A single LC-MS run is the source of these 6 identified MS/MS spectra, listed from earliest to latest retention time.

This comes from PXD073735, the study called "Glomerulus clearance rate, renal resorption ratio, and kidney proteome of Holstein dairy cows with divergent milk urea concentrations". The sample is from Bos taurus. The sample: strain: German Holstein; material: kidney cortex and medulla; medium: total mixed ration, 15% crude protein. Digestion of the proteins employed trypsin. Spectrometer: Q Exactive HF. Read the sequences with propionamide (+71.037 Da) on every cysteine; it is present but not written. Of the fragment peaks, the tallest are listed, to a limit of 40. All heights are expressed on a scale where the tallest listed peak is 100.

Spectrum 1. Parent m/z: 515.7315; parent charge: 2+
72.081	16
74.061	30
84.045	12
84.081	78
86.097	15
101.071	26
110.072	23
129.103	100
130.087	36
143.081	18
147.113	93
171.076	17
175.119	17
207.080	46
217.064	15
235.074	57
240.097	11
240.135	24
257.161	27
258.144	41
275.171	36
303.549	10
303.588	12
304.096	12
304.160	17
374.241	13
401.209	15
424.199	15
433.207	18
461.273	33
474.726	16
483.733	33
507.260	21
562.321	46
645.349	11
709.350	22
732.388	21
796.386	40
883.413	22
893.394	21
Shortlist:
1) M(+15.99)SSM(+15.99)TSVQK (99%)
Theoretical neutral mass: 1029.4471 Da; Intensity explained: 78%; Cleavages seen: 8 of 8; Organism: Bos taurus; Order taken from the database: none
Fragment ions:
| m/z | ion |
|---|---|
| 72.081 | imm. V |
| 74.061 | imm. T |
| 84.045 | imm. Q-NH3 |
| 84.081 | imm. K-NH3 |
| 101.071 | imm. Q |
| 129.103 | y(1)-H2O |
| 130.087 | y(1)-NH3 |
| 147.113 | y(1) |
| 171.076 | b(2)-CH4SO |
| 207.080 | a(2) |
| 217.064 | b(2)-H2O |
| 235.074 | b(2) |
| 257.161 | y(2)-H2O |
| 258.144 | y(2)-NH3 |
| 275.171 | y(2) |
| 304.096 | b(3)-H2O |
| 374.241 | y(3) |
| 433.207 | y(8)-H2O^2 |
| 461.273 | y(4) |
| 483.733 | parent-CH4SO^2 |
| 562.321 | y(5) |
| 709.350 | y(6) |
| 732.388 | y(7)-CH4SO |
| 796.386 | y(7) |
| 883.413 | y(8) |

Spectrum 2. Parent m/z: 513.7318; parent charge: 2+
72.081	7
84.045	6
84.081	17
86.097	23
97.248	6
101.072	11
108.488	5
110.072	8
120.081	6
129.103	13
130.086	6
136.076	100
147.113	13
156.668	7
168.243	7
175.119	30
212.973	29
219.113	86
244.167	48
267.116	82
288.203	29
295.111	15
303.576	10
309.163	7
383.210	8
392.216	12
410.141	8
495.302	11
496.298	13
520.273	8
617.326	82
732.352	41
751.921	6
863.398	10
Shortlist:
1) YMDPQSASK (99%)
Theoretical neutral mass: 1025.4488 Da; Intensity explained: 56%; Cleavages seen: 6 of 8; Organism: Bos taurus; Order taken from the database: S6-S8
Fragment ions:
| m/z | ion |
|---|---|
| 84.045 | imm. Q-NH3 |
| 84.081 | imm. K-NH3 |
| 101.072 | imm. Q |
| 129.103 | y(1)-H2O |
| 130.086 | y(1)-NH3 |
| 136.076 | imm. Y |
| 147.113 | y(1) |
| 267.116 | a(2) |
| 295.111 | b(2) |
| 309.163 | y(6)^2 |
| 392.216 | y(4) |
| 410.141 | b(3) |
| 520.273 | y(5) |
| 617.326 | y(6) |
| 732.352 | y(7) |
| 863.398 | y(8) |

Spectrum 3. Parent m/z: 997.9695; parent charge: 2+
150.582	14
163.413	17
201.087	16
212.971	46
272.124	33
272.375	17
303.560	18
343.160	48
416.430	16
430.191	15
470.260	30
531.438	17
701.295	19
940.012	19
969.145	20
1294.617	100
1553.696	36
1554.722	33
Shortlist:
1) AEAAVSGDPEAPGSNTAPEPK (90%)
Theoretical neutral mass: 1993.9229 Da; Intensity explained: 51%; Cleavages seen: 6 of 20; Organism: Bos taurus; Order taken from the database: A1-E2, S6-D8, P9-A17, P18-K21
Fragment ions:
| m/z | ion |
|---|---|
| 201.087 | b(2) |
| 272.124 | b(3) |
| 343.160 | b(4) |
| 470.260 | y(4) |
| 1294.617 | y(13) |
| 1553.696 | y(16) |

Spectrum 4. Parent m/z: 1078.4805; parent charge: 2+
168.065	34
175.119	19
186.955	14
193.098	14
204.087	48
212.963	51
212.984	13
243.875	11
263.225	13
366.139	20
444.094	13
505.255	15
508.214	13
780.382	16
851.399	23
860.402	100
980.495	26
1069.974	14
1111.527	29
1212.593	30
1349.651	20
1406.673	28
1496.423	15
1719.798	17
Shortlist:
1) GYTDPDTGHTMSLFQAMQR (99%)
Theoretical neutral mass: 2154.9463 Da; Intensity explained: 61%; Cleavages seen: 9 of 18; Organism: Bos taurus; Order taken from the database: G1-D4, P5-T7, S12-L13, F14-Q15, A16-Q18
Fragment ions:
| m/z | ion |
|---|---|
| 175.119 | y(1) |
| 193.098 | a(2) |
| 505.255 | y(4) |
| 508.214 | PDTGH internal |
| 780.382 | y(6) |
| 851.399 | y(15)-H2O^2 |
| 860.402 | y(15)^2 |
| 980.495 | y(8) |
| 1069.974 | parent-NH3^2 |
| 1111.527 | y(9) |
| 1212.593 | y(10) |
| 1349.651 | y(11) |
| 1406.673 | y(12) |
| 1719.798 | y(15) |

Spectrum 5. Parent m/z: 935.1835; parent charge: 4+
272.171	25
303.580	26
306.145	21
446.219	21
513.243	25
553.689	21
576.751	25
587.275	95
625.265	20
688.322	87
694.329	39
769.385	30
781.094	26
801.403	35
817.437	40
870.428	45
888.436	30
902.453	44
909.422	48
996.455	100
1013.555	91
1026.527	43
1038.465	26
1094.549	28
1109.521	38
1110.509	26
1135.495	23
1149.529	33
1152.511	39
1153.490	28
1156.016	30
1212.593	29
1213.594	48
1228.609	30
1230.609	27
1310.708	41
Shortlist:
1) CPGALPEGQNNPQVCPYNLYAEQLSGSAFTCPR (90%)
Theoretical neutral mass: 3736.7072 Da; Intensity explained: 29%; Cleavages seen: 9 of 32; Organism: Bos taurus; Order taken from the database: C1-L5, P6-N10, P12-Q23, G26-A28, F29-T30, P32-R33
Fragment ions:
| m/z | ion |
|---|---|
| 272.171 | y(2) |
| 306.145 | SAF internal |
| 446.219 | y(3) |
| 513.243 | b(5) |
| 694.329 | y(5) |
| 909.422 | y(8) |
| 996.455 | y(9) |
| 1038.465 | b(10) |
| 1109.521 | y(10) |
| 1135.495 | b(11)-NH3 |
| 1152.511 | b(11) |

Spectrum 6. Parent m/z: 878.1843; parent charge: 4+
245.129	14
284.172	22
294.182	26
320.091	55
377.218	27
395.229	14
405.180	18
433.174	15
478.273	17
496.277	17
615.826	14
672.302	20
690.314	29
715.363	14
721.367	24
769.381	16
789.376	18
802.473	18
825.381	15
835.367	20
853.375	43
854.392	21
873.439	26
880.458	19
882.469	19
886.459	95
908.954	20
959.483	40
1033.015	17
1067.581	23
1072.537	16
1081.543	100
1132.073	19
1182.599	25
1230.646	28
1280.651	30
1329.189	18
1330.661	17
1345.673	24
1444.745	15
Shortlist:
1) GM(+15.99)DLSGIYPPVTTPFTATAEVDYGKLEENLHK (99%)
Theoretical neutral mass: 3508.7072 Da; Intensity explained: 87%; Cleavages seen: 19 of 31; Organism: Bos taurus; Order taken from the database: G1-D3, S5-I7, P10-V11, T18-E20, G24-K25, E27-L30, H31-K32
Fragment ions:
| m/z | ion |
|---|---|
| 245.129 | PF internal |
| 284.172 | y(2) |
| 294.182 | PPV internal |
| 320.091 | b(3) |
| 395.229 | PPVT internal |
| 405.180 | a(4) |
| 433.174 | b(4) |
| 496.277 | PPVTT internal |
| 615.826 | y(10)^2 |
| 672.302 | b(7)-H2O |
| 690.314 | b(7) |
| 721.367 | y(19)^3 |
| 769.381 | y(6) |
| 789.376 | b(8)-CH4SO |
| 825.381 | a(8) |
| 835.367 | b(8)-H2O |
| 853.375 | b(8) |
| 873.439 | y(15)^2 |
| 882.469 | y(7) |
| 886.459 | y(24)^3 |
| 908.954 | y(16)^2 |
| 959.483 | y(17)^2 |
| 1033.015 | y(18)^2 |
| 1067.581 | y(9) |
| 1072.537 | y(19)-H2O^2 |
| 1081.543 | y(19)^2 |
| 1132.073 | y(20)^2 |
| 1182.599 | y(21)^2 |
| 1230.646 | y(10) |
| 1280.651 | y(23)^2 |
| 1329.189 | y(24)^2 |
| 1345.673 | y(11) |
| 1444.745 | y(12) |